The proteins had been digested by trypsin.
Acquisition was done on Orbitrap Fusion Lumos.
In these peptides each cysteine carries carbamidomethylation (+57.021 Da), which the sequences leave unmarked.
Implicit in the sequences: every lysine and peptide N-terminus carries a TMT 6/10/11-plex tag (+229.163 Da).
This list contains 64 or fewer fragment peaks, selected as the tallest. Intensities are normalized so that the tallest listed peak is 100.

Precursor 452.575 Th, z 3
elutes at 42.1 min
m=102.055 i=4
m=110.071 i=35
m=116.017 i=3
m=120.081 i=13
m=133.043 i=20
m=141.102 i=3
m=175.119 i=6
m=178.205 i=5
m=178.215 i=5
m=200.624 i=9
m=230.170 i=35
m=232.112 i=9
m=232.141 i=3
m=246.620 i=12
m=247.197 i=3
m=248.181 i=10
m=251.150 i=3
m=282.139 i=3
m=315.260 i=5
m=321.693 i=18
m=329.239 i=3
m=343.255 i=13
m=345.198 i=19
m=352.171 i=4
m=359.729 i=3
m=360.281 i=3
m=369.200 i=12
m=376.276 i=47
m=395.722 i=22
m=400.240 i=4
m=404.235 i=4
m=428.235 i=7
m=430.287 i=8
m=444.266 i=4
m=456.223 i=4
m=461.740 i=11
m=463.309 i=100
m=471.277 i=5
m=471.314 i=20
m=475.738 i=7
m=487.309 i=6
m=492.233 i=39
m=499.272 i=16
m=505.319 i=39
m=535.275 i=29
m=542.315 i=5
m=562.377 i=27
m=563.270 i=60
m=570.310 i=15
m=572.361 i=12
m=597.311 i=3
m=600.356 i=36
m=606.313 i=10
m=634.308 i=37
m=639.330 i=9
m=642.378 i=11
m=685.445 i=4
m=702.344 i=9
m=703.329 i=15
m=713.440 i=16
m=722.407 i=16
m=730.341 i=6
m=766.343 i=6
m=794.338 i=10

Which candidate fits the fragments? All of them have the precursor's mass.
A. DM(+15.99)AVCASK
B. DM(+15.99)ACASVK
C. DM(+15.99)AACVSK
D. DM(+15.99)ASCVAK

DM(+15.99)AACVSK, option C. Matched b and y fragment ions: 5 for A, 6 for B, 9 for C and 4 for D.

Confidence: 99%
Fragment assignments: y1 +K (376.276), y2 +S (463.309), y3 +V (562.377), y4 +C (722.407), b1 +D (345.198), b2 +M(+15.99) (492.233), b3 +A (563.270), b4 +A (634.308), b5 +C (794.338), b2-CH4SO (428.235), b3-CH4SO (499.272), b4-CH4SO (570.310), b5-CH4SO (730.341), a3 (535.275), a4 (606.313), a5 (766.343), Imm-C(cam) (133.043), intact tag (230.170)